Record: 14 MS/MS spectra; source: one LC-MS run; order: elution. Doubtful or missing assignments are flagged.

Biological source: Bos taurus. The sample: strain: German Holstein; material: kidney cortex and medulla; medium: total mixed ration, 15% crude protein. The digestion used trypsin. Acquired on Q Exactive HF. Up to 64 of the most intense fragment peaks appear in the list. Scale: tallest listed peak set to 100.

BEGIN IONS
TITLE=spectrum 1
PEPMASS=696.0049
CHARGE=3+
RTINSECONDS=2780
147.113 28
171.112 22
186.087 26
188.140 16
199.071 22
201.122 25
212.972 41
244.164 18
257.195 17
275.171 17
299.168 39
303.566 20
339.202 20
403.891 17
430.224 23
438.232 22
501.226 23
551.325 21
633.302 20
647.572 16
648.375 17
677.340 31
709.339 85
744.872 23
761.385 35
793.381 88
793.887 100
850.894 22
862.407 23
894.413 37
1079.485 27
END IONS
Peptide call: LGQSDPAPLQHQ[+0.9840]M[+15.9949]DIYQK
Estimated probability: 0.80
Not ruled out: LGQSDPAPLQ[+0.9840]HQM[+15.9949]DIYQK (prob. 0.10)
Protein match: Transketolase (TKT, Q6B855)
Residues: 187-204
Fragment assignments for the leading candidate:
- y1+, 147.11
- b2+, 171.11
- internal GQ, 186.09
- y2+, 275.17
- b3+, 299.17
- internal PLQ, 339.20
- y3+, 438.23
- b5+, 501.23
- y4+, 551.33
- y11-CH4SO++, 677.34
- y11++, 709.34
- y12++, 744.87
- y13-CH4SO++, 761.39
- y13++, 793.38
- y13++ iso1, 793.89
- y14++, 850.89
- y15++, 894.41
- y8+, 1079.49

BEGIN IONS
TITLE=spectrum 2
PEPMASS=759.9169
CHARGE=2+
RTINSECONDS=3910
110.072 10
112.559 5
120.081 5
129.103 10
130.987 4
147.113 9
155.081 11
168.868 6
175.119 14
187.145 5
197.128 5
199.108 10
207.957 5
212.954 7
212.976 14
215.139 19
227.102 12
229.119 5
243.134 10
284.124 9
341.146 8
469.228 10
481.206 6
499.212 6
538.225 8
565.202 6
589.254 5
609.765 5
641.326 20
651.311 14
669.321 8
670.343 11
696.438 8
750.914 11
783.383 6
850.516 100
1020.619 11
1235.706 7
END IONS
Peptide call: PGEGGTGLPGPPLITR
Estimated probability: 0.90
Error: -0.6 ppm
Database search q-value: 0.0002
Protein match: Receptor-type tyrosine-protein phosphatase kappa (PTPRK, A0AAA9RT25)
Residues: 367-382
Fragment assignments:
- b2+, 155.08
- y1+, 175.12
- internal IT-CO, 187.15
- internal IT-H2O, 197.13
- internal IT, 215.14
- b3+, 284.12
- b4+, 341.15
- b6-H2O+, 481.21
- b6+, 499.21
- b7-H2O+, 538.23
- a8+, 641.33
- b8-H2O+, 651.31
- b8+, 669.32
- y6+, 696.44
- p-H2O++, 750.91
- y8+, 850.52
- y10+, 1020.62
- y13+, 1235.71

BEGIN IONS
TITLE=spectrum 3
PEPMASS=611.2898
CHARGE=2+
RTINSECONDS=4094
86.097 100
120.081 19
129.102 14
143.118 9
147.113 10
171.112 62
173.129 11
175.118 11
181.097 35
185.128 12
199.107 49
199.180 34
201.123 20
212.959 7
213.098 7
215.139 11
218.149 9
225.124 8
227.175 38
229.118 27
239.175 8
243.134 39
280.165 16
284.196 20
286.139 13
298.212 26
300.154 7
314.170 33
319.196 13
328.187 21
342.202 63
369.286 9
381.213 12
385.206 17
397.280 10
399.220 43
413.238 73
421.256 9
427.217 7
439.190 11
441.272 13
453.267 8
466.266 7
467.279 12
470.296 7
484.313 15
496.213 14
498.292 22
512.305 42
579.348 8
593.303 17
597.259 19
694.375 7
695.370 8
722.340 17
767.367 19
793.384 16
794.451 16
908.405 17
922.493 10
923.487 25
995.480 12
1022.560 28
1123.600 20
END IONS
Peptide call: [+27.9949]-TLADAEGDVFR
Estimated probability: 0.85
Not ruled out: other (prob. 0.15)
Error: -1.9 ppm
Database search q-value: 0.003
Protein match: Methylmalonate-semialdehyde/malonate-semialdehyde dehydrogenase [acylating], mitochondrial (ALDH6A1, Q07536)
Residues: 132-142
Fragment assignments:
- immonium L/I, 86.10
- immonium F, 120.08
- y1+, 175.12
- a2+, 215.14
- b2-H2O+, 225.12
- b2+, 243.13
- internal LAD, 300.15
- b3+, 314.17
- y3+, 421.26
- y5+, 593.30
- y6+, 722.34
- y7+, 793.38
- y8+, 908.41

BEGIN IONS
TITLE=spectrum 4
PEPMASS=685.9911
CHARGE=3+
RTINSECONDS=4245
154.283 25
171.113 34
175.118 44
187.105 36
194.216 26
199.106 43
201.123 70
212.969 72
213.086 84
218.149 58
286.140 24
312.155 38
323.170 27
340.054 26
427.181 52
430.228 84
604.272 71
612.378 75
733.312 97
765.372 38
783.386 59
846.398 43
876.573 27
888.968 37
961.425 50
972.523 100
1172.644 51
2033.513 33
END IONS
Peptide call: GPSVDVEVPDVDLEC[+71.0371]PDAK as its M+1 isotope
Estimated probability: 0.90
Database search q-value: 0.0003
Protein match: AHNAK nucleoprotein (AHNAK, A0A3Q1NE82)
Fragment assignments:
- internal SV, 187.11
- y2-NH3+, 201.12
- internal PD, 213.09
- y2+, 218.15
- internal VPD, 312.16
- b4-H2O+, 323.17
- internal PDVD, 427.18
- y4+, 430.23
- y5+, 604.27
- y6+, 733.31
- b8-H2O+, 765.37
- b8+, 783.39
- y7+, 846.40
- y8+, 961.43

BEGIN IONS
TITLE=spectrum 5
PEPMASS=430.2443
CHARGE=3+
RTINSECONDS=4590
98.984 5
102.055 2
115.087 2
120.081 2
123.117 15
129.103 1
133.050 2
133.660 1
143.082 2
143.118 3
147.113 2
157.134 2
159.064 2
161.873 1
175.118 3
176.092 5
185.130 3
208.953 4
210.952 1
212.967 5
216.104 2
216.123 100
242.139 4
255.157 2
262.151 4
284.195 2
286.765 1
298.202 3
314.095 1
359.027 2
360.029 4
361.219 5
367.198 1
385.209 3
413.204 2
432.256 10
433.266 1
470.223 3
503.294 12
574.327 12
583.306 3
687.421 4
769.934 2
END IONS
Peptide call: ETSIGILAAAVSR as its M+1 isotope
Estimated probability: 0.90
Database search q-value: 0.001
Protein match: N-fatty-acyl-amino acid synthase/hydrolase PM20D1 (PM20D1, Q2T9M7)
Residues: 265-277
Fragment assignments:
- a1+, 102.06
- y1+, 175.12
- y2+, 262.15
- internal IGI, 284.20
- y3+, 361.22
- b4-H2O+, 413.20
- y4+, 432.26
- b5-H2O+, 470.22
- y5+, 503.29
- y6+, 574.33
- b6-H2O+, 583.31
- y7+, 687.42

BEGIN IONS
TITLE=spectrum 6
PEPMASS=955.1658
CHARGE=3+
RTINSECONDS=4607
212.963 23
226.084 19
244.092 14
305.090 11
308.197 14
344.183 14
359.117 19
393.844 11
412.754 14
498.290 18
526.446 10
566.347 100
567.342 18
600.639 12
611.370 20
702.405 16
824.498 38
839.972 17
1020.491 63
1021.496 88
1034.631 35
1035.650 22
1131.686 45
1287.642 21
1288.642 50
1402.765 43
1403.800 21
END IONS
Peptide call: N[+0.9840]QSSTETEKPASSLPSSPPLPPQLLTR
Estimated probability: 0.25
Not ruled out: NQSSTETEKPASSLPSSPPLPPQLLTR as its M+1 isotope (prob. 0.25); NQ[+0.9840]SSTETEKPASSLPSSPPLPPQLLTR (prob. 0.05); other (prob. 0.45)
Fragment assignments for the leading candidate:
- b2-H2O+, 226.08
- b2+, 244.09
- internal PPL, 308.20
- y7++, 412.75
- y10++, 566.35
- y7+, 824.50
- b20++, 1020.49
- y9+, 1034.63
- y10+, 1131.69

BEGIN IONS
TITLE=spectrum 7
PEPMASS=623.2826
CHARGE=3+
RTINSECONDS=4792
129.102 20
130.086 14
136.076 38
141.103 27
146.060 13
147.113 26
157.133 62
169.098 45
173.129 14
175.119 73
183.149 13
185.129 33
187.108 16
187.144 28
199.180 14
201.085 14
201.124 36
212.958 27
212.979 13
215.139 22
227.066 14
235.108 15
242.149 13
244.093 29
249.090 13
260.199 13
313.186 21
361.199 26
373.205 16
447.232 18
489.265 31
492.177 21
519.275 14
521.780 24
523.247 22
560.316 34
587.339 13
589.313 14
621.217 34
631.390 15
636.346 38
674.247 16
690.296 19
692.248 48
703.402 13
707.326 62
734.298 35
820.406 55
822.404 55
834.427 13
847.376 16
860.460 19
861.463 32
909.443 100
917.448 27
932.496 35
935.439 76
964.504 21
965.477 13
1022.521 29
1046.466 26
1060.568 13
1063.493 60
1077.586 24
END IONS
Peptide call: M[+15.9949]TDQEAIQDLW[+31.9898]QWR
Estimated probability: 0.85
Not ruled out: other (prob. 0.15)
Error: +2.8 ppm
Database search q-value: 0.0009
Fragment assignments:
- y1+, 175.12
- b2+, 249.09
- internal AIQ, 313.19
- y2+, 361.20
- b4+, 492.18
- y7-H2O++, 523.25
- b5+, 621.22
- b6-H2O+, 674.25
- y4-NH3+, 690.30
- b6+, 692.25
- y4+, 707.33
- y5+, 820.41
- y6+, 935.44
- y7-NH3+, 1046.47
- y7+, 1063.49

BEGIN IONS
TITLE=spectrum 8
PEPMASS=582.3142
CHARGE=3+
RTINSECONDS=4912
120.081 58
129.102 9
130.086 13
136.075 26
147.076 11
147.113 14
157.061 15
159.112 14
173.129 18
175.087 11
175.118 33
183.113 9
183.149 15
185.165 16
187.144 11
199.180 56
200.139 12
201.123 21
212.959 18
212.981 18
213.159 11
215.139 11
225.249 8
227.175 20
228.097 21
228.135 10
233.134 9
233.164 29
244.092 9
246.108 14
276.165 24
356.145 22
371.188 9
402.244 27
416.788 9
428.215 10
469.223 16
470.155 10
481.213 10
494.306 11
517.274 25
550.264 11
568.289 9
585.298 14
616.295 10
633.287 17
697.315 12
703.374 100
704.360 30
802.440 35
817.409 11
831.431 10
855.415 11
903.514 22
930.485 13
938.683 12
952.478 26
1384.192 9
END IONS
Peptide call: SSAVGDVVNLVSVDVQR as its M+1 isotope
Estimated probability: 0.90
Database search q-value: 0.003
Protein match: ATP-binding cassette sub-family C member 6 (ABCC6, G5E626)
Residues: 403-419
Fragment assignments:
- a2+, 147.08
- b2-H2O+, 157.06
- y1+, 175.12
- b3-H2O+, 228.10
- internal AVG, 228.14
- b3+, 246.11
- y3+, 402.24
- internal DVVN, 428.22
- y4+, 517.27
- b7+, 616.30
- y6+, 703.37
- y7+, 802.44

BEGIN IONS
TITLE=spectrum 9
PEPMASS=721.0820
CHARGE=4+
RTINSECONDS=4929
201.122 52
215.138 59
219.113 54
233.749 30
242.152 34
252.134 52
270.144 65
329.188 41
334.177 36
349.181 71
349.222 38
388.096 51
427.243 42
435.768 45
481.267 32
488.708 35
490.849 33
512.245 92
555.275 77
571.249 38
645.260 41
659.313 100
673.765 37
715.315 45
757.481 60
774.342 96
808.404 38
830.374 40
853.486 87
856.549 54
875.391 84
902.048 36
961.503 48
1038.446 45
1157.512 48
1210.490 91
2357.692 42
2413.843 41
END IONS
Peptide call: AFTSQASATM[+15.9949]YLPATIGDYTDFYSSR as its M+1 isotope
Estimated probability: 0.85
Not ruled out: other (prob. 0.15)
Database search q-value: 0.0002
Protein match: Fumarylacetoacetase (FAH, A5PKH3)
Residues: 106-131
Fragment assignments:
- b2+, 219.11
- internal PAT-H2O, 252.13
- internal PAT, 270.14
- y3+, 349.18
- y4+, 512.25
- internal PATIGD, 555.28
- y5+, 659.31
- y6+, 774.34
- y7+, 875.39
- y8+, 1038.45
- b11-H2O+, 1157.51
- y10+, 1210.49

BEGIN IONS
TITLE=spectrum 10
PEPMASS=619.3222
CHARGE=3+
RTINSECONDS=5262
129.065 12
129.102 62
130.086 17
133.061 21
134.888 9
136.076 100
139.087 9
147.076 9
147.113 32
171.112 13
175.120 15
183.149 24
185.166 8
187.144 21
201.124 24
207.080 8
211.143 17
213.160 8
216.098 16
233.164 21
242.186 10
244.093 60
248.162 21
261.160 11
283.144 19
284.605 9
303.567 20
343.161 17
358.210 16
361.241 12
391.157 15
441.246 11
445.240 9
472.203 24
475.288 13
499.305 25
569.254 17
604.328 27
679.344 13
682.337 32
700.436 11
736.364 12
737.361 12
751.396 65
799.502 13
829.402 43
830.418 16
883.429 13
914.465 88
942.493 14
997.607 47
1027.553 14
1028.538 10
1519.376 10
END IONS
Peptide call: N[+0.9840]QVEPIFLYFENLTK
Estimated probability: 0.85
Not ruled out: NQ[+0.9840]VEPIFLYFENLTK (prob. 0.15)
Error: +2.4 ppm
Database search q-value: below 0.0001
Protein match: Aminopeptidase N (ANPEP, P79098)
Residues: 723-737
Fragment assignments for the leading candidate:
- y1-H2O+, 129.10
- y1-NH3+, 130.09
- immonium Y, 136.08
- y1+, 147.11
- internal PI-CO, 183.15
- internal PI, 211.14
- a2+, 216.10
- internal IF-CO, 233.16
- b2+, 244.09
- y2+, 248.16
- internal IF, 261.16
- b3+, 343.16
- internal PIF, 358.21
- y3+, 361.24
- b4+, 472.20
- y4+, 475.29
- b5+, 569.25
- y5+, 604.33
- b6+, 682.34
- y6+, 751.40
- b7+, 829.40
- y7+, 914.47
- b8+, 942.49
- y8+, 1027.55

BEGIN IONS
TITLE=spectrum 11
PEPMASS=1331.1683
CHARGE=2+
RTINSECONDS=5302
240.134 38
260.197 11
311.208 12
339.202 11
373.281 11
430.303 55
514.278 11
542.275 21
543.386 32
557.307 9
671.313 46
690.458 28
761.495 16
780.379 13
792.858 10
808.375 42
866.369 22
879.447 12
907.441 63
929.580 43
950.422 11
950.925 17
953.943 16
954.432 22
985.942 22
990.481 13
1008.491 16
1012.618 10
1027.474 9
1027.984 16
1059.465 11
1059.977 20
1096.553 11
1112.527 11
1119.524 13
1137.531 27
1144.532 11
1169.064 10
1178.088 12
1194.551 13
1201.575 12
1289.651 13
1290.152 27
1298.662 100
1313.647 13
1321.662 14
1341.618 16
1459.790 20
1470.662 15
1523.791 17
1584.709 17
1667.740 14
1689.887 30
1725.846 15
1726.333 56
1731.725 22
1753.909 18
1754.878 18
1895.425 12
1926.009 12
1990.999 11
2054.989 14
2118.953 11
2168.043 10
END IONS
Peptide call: IQYHEHVTEGFENM[+15.9949]PAAFIGLLK as its M+1 isotope
Estimated probability: 0.99
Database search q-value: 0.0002
Protein match: Prostaglandin reductase 1 (PTGR1, Q3SZJ4)
Residues: 296-318
Fragment assignments:
- internal PAA, 240.13
- y2+, 260.20
- y3+, 373.28
- y4+, 430.30
- a4+, 514.28
- b4+, 542.28
- y5+, 543.39
- internal PAAFIG, 557.31
- b5+, 671.31
- y6+, 690.46
- y7+, 761.50
- a6+, 780.38
- b13++, 792.86
- b6+, 808.38
- b14++, 866.37
- a7+, 879.45
- b7+, 907.44
- y9+, 929.58
- b16++, 950.42
- b16++ iso1, 950.93
- b17++, 985.94
- b8-H2O+, 990.48
- b8+, 1008.49
- y10-CH4SO+, 1012.62
- b18++, 1059.47
- b9-H2O+, 1119.52
- b9+, 1137.53
- b20++, 1144.53
- b10+, 1194.55
- y21-NH3++, 1201.58
- p-CH4SO++, 1298.66
- p-H2O++, 1321.66
- b11+, 1341.62
- y14-CH4SO+, 1459.79
- b12+, 1470.66
- y14+, 1523.79
- b13+, 1584.71
- b14-CH4SO+, 1667.74
- y16-CH4SO+, 1689.89
- b14+, 1731.73
- y16+, 1753.91
- y18-CH4SO+, 1926.01

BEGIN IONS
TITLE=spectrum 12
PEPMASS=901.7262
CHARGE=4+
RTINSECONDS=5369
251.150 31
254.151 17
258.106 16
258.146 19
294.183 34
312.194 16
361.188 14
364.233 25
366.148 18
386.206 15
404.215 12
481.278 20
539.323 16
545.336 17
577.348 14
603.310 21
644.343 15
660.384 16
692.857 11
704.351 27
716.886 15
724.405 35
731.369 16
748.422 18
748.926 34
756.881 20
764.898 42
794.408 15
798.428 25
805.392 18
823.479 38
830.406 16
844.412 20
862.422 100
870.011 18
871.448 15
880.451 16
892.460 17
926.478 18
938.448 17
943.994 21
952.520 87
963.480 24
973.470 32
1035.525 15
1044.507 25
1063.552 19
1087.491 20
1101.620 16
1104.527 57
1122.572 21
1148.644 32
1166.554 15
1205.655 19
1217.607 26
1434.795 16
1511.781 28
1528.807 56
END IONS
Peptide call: LHLVNFVEPVGLNYSMFIPTLLNQGTTAQQEK as its M+2 isotope
Estimated probability: 0.98
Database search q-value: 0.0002
Protein match: Peroxisomal acyl-coenzyme A oxidase 1 (ACOX1, Q3SZP5)
Residues: 91-122
Fragment assignments:
- b2+, 251.15
- internal PVG, 254.15
- internal QE, 258.11
- y2-H2O+, 258.15
- internal VNF, 361.19
- b3+, 364.23
- internal SMF, 366.15
- y3-H2O+, 386.21
- y3+, 404.22
- internal PVGLN, 481.28
- b5+, 577.35
- y5+, 603.31
- y6+, 704.35
- b6+, 724.41
- y14++, 764.90
- b14++, 798.43
- y7+, 805.39
- b7+, 823.48
- y8-H2O+, 844.41
- y8+, 862.42
- b8+, 952.52
- y9-NH3+, 973.47
- y10-NH3+, 1087.49
- y10+, 1104.53
- b10+, 1148.64
- b11+, 1205.66
- y11+, 1217.61
- y14-NH3+, 1511.78
- y14+, 1528.81

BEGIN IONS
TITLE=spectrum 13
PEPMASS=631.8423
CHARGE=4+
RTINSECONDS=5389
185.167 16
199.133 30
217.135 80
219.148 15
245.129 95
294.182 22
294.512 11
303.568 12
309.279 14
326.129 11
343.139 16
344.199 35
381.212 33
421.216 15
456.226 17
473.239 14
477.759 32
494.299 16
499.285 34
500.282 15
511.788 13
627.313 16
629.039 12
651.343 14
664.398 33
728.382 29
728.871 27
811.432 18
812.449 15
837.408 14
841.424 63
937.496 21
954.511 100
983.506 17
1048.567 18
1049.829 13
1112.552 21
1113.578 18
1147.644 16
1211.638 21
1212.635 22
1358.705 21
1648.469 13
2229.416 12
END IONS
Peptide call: KLEQPMNLIPFVETAM[+15.9949]GLLSFK as its M+2 isotope
Estimated probability: 0.99
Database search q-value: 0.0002
Fragment assignments:
- internal PF-CO, 217.14
- internal PF, 245.13
- y2+, 294.18
- internal PFV, 344.20
- y3+, 381.21
- b7++, 421.22
- internal PMNL, 456.23
- internal PFVE, 473.24
- b8++, 477.76
- y4+, 494.30
- b4+, 499.29
- y6+, 664.40
- y13++, 728.38
- y7+, 811.43
- b7+, 841.42
- b8-NH3+, 937.50
- b8+, 954.51
- y10-CH4SO+, 1048.57
- y10+, 1112.55
- y11-CH4SO+, 1147.64
- y11+, 1211.64
- y11+ iso1, 1212.64
- y12+, 1358.71

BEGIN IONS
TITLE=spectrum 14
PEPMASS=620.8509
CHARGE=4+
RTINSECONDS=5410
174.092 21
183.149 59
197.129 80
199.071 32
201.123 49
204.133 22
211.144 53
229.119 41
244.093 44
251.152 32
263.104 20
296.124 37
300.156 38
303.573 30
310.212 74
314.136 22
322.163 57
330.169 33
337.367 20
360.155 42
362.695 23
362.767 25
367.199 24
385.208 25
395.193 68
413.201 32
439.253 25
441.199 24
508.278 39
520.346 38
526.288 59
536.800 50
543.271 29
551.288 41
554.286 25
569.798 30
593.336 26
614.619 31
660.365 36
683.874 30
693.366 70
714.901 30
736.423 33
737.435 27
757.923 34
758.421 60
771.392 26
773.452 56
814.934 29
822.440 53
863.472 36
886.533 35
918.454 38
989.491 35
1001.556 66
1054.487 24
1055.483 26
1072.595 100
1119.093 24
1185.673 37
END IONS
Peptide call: ESPVIPLVESELLADILEEVRK as its M+2 isotope
Estimated probability: 0.99
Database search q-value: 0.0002
Protein match: Trans-1,2-dihydrobenzene-1,2-diol dehydrogenase (DHDH, Q148L6)
Residues: 303-324
Fragment assignments:
- b2-H2O+, 199.07
- b3-H2O+, 296.12
- internal LAD, 300.16
- internal PVI, 310.21
- b3+, 314.14
- a4+, 385.21
- b4-H2O+, 395.19
- b4+, 413.20
- internal PLVE, 439.25
- b5-H2O+, 508.28
- internal PVIPL, 520.35
- b5+, 526.29
- y9++, 536.80
- y10++, 593.34
- y5+, 660.37
- b7+, 736.42
- y13++, 757.92
- y13++ iso1, 758.42
- y6+, 773.45
- y14++, 822.44
- y15-NH3++, 863.47
- y7+, 886.53
- y8+, 1001.56
- y9+, 1072.60
- y10+, 1185.67